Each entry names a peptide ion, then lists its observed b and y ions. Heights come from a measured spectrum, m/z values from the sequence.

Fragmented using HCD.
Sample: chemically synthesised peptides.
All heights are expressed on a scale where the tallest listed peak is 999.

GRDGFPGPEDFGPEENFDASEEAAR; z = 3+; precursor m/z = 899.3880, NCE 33
175.119 : 496 = y1 | 317.193 : 129 = y3 | 386.178 : 105 = b4 | 446.236 : 177 = y4 | 533.247 : 999 = b5 | 575.278 : 120 = y5 | 662.310 : 408 = y6 | 687.321 : 322 = b7 |
733.348 : 725 = y7 | 848.374 : 781 = y8 | 913.416 : 137 = b9 | 995.443 : 595 = y9 | 1028.443 : 823 = b10 | 1082.459 : 161 = y20^2 | 1109.486 : 500 = y10 | 1175.512 : 254 = b11 |
1232.533 : 651 = b12 | 1238.528 : 326 = y11 | 1464.624 : 275 = y13 | 1521.645 : 190 = y14

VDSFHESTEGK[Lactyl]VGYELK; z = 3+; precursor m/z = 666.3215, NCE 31
147.113 : 261 = y1 | 215.103 : 127 = b2 | 260.197 : 358 = y2 | 293.635 : 2 = b5^2 | 354.700 : 32 = y6^2 | 389.239 : 92 = y3 | 449.203 : 75 = b4 | 454.758 : 40 = y7^2 |
483.269 : 17 = y8^2 | 516.717 : 3 = b9^2 | 545.228 : 4 = b10^2 | 552.303 : 126 = y4 | 586.262 : 125 = b5 | 598.314 : 5 = y10^2 | 609.324 : 999 = y5 | 645.286 : 65 = b11^2 |
694.820 : 9 = b12^2 | 706.351 : 23 = y12^2 | 708.393 : 626 = y6 | 715.305 : 181 = b6 | 774.881 : 29 = y13^2 | 802.337 : 81 = b7 | 869.384 : 5 = b15^2 | 891.931 : 43 = y15^2 |
903.384 : 53 = b8 | 908.509 : 49 = y7 | 925.926 : 2 = b16^2 | 949.444 : 44 = y16^2 | 965.530 : 208 = y8 | 1032.427 : 96 = b9 | 1089.448 : 137 = b10 | 1094.573 : 45 = y9 |
1195.620 : 12 = y10 | 1282.652 : 33 = y11 | 1289.564 : 83 = b11 | 1388.633 : 6 = b12 | 1411.695 : 12 = y12 | 1445.654 : 2 = b13

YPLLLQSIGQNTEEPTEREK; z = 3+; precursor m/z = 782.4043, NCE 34
147.113 : 732 = y1 | 261.123 : 319 = b2 | 374.207 : 138 = b3 | 380.203 : 134 = y6^2 | 432.257 : 108 = y3 | 487.292 : 175 = b4 | 728.434 : 131 = b6 | 759.400 : 999 = y6 |
815.466 : 340 = b7 | 873.419 : 193 = y15^2 | 888.442 : 275 = y7 | 929.961 : 151 = y16^2 | 1017.485 : 293 = y8 | 1118.532 : 276 = y9 | 1232.575 : 150 = y10 | 1417.655 : 193 = y12

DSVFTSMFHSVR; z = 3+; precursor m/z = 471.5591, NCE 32
175.119 : 385 = y1 | 203.066 : 603 = b2 | 249.643 : 173 = y4^2 | 274.187 : 77 = y2 | 323.177 : 274 = y5^2 | 361.219 : 516 = y3 | 388.697 : 188 = y6^2 | 432.213 : 604 = y7^2 |
482.737 : 999 = y8^2 | 498.278 : 758 = y4 | 550.251 : 10 = b5 | 556.271 : 849 = y9^2 | 570.245 : 24 = b10^2 | 605.805 : 52 = y10^2 | 645.347 : 675 = y5 | 649.322 : 13 = y11^2 |
776.387 : 323 = y6 | 863.419 : 767 = y7 | 964.467 : 449 = y8 | 1111.535 : 45 = y9 | 1210.604 : 9 = y10